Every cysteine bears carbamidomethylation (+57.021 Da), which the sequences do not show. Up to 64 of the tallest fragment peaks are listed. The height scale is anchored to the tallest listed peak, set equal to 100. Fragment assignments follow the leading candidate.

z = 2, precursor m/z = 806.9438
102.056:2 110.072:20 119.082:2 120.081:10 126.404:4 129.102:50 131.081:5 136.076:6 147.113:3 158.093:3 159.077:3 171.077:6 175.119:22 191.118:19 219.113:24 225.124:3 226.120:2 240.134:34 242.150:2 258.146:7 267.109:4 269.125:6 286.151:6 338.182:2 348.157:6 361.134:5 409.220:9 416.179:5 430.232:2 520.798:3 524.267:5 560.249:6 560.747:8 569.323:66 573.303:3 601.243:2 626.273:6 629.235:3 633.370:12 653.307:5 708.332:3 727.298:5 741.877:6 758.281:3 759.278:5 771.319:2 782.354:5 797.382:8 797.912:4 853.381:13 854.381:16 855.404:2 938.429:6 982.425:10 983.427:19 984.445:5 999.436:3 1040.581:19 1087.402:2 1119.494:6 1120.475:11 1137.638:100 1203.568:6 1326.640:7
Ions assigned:
- 102.056: Imm-E
- 120.081: Imm-F
- 158.093: y1-NH3
- 175.119: y1
- 191.118: a2
- 219.113: b2
- 226.120: internal PQ
- 240.134: internal EK-H2O
- 258.146: internal EK
- 348.157: b3
- 520.798: y9²⁺
- 569.323: y10²⁺
- 573.303: b5
- 633.370: y11²⁺
- 1040.581: y9
- 1137.638: y10
Candidates, best first:
* AFEKPPQVQTQALR: high, 90%
Modified residues: none
Formula: C72H117N21O21
Precursor error: -0.2 ppm
Bond coverage: 5 of 13
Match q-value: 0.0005
Order not fixed by the main ion series: A1-F2, P6-L13

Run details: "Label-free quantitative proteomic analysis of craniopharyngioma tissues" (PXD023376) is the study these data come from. Derived from Homo sapiens. Sample details: material: tumor tissue; clinical group: adamantinomatous craniopharyngioma. The peptides result from digestion with trypsin. Precursors were fragmented using HCD; instrument: Q Exactive Plus.